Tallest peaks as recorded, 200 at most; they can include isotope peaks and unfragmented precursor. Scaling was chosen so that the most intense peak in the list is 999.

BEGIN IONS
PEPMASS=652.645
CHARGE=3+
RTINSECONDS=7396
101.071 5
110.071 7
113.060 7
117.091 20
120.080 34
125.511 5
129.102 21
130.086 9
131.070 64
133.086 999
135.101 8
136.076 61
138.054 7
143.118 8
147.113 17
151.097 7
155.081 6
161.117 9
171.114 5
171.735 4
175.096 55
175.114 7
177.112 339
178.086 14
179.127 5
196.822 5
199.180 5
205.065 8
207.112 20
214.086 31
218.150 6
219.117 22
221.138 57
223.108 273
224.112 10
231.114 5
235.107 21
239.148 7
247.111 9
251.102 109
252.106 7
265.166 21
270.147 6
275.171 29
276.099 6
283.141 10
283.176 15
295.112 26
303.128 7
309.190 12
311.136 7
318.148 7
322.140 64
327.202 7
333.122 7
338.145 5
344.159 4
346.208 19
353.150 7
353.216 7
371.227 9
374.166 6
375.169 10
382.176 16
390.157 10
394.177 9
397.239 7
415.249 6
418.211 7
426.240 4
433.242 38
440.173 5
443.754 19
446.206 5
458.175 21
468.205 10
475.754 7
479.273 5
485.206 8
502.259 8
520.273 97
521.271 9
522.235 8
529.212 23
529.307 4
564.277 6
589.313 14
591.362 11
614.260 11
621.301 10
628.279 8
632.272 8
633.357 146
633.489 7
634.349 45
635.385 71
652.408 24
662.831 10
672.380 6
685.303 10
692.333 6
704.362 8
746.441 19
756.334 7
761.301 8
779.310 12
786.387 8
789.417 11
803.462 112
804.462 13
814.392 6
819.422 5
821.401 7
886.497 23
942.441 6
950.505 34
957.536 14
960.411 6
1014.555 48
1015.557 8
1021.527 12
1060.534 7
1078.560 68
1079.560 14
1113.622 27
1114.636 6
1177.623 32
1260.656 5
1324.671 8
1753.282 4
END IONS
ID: SYAYFM[+15.9949]VGAM[+15.9949]GLLSSAGAK [99%]
Modified residues: oxidation on M6 and oxidation on M10
Calculated mass: 1954.9169 Da
Intensity explained: 42%
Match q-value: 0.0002
From protein: Cytochrome b-c1 complex subunit Rieske, mitochondrial (RIP1, P08067)
Protein's organism: Saccharomyces cerevisiae
Residues the ladder does not order: S1-Y2
Matched peaks: 147.113: y_1, 218.150: y_2, 275.171: y_3, 346.208: y_4, 433.242: y_5, 520.273: y_6, 633.357: y_7, 746.441: y_8, 803.462: y_9, 950.505: y_10, 475.754: y_10²⁺, 1021.527: y_11, 1078.560: y_12, 1177.623: y_13, 589.313: y_13²⁺, 1324.671: y_14, 662.831: y_14²⁺, 251.102: b_2, 322.140: b_3, 485.206: b_4, 632.272: b_5, 779.310: b_6, 129.102: y_1-H2O, 130.086: y_1-NH3, 502.259: y_6-H2O, 886.497: y_10-CH4SO, 443.754: y_10-CH4SO²⁺, 957.536: y_11-CH4SO, 1014.555: y_12-CH4SO, 1060.534: y_12-H2O, 1113.622: y_13-CH4SO, 1260.656: y_14-CH4SO, 614.260: b_5-H2O, 761.301: b_6-H2O, 942.441: b_9-CH4SO, 223.108: a_2, 303.128: int(SSAG), 318.148: int(M[+15.9949]GL), 333.122: int(GAM[+15.9949]G), 371.227: int(GLLS), 375.169: int(M[+15.9949]VGA), 382.176: int(AYF), 394.177: int(FM[+15.9949]V), 458.175: int(YFM[+15.9949]), 529.212: int(AYFM[+15.9949]), 120.080: imm. F, 136.076: imm. Y, 224.112: a_2 13C, 252.106: b_2 13C, 804.462: y_9 13C, 1015.557: y_12-CH4SO 13C, 1079.560: y_12 13C

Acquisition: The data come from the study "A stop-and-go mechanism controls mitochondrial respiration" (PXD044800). Sample organism: Saccharomyces cerevisiae. Proteins were proteolysed with trypsin. Recorded on Orbitrap Exploris 480.